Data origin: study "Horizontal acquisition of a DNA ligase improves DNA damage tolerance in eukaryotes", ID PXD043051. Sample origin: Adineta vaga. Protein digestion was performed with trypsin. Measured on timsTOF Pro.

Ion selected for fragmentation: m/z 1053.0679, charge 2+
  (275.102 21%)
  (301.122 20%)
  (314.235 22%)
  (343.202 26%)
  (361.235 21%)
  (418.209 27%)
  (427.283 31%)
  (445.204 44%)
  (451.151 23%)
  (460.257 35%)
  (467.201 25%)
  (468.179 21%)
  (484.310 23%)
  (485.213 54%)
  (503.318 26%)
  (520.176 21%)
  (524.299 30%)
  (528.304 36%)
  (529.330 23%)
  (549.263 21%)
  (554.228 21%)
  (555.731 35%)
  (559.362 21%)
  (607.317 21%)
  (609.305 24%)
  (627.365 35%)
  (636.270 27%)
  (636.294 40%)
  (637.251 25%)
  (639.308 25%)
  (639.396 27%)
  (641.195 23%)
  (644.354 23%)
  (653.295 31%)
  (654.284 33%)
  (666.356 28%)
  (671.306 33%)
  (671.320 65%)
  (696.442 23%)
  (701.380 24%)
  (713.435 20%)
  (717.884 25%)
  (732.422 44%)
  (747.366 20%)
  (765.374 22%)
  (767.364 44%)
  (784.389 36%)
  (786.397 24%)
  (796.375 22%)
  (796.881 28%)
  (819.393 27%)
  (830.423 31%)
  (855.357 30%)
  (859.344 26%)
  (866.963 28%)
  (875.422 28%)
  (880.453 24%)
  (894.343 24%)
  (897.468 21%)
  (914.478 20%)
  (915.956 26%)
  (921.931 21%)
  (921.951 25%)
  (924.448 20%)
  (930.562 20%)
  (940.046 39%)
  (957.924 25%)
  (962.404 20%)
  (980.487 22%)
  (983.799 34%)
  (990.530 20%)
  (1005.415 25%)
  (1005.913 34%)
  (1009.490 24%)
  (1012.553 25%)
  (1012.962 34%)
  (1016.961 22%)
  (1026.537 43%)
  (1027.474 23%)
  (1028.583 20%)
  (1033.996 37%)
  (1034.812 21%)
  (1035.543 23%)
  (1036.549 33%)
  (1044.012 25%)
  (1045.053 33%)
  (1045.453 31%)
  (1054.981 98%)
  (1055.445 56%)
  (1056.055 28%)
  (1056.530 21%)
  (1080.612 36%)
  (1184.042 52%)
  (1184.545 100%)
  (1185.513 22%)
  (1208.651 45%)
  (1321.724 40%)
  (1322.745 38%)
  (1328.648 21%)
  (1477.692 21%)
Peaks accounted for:
524.299 → y4
1208.651 → y10
1321.724 → y11 +L
485.213 → b5
671.306 → b7 +SV
784.389 → b8 +L
897.468 → b9 +L
1026.537 → b10 +E
467.201 → b5-H2O
468.179 → b5-NH3
554.228 → b6-H2O
653.295 → b7-H2O
654.284 → b7-NH3
767.364 → b8-NH3
880.453 → b9-NH3
1009.490 → b10-NH3
What it could be:
#1 GGNQQSVLLENVQTLTLYK (70%)